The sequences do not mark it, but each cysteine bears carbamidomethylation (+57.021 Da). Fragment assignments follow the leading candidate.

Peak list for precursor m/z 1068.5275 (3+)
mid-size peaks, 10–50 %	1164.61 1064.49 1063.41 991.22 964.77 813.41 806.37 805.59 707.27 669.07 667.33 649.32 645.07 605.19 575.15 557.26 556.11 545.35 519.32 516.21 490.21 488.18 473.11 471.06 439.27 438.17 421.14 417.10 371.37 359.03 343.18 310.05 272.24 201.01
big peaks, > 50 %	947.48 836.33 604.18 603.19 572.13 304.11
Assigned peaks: y(2)+ +YK 310.05 | y(3)+ +Q 438.17 | y(7)+ 836.33 | y(9)+ +VQ 1063.41 | y(10)+ +T 1164.61 | b(3)+ +GRE 343.18 | b(4)+ +F 490.21 | b(5)+ +I 603.19 | b(7)+ +PL 813.41 | b(9)++ +FE 545.35 | y(5)-NH3+ 649.32 | b(4)-NH3+ 473.11
Call: GREFIPLFEDWAATYDQTVQGLDIQYK (prob. 90%)
Cleavages seen: 10 of 26 | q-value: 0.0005 | Protein match: Uncharacterized methyltransferase YrrT (yrrT, O32029) | Residues: 2-28 | Organism: Bacillus subtilis | Observed mass: 3202.561 Da | Order taken from the database: G1-E3, P6-L7, F8-E9, D10-Q17, V19-Q20, G21-I24, Y26-K27

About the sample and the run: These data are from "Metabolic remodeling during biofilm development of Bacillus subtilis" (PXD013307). The analysed material came from Bacillus subtilis subsp. subtilis NCIB 3610 = ATCC 6051 = DSM 10. Experimental condition: strain: NCIB 3610; material: pellicle biofilm cells; time: 32 h. enzyme=trypsin. Fragmentation was done with HCD. MS2 resolution: low (0.5 m/z tolerance).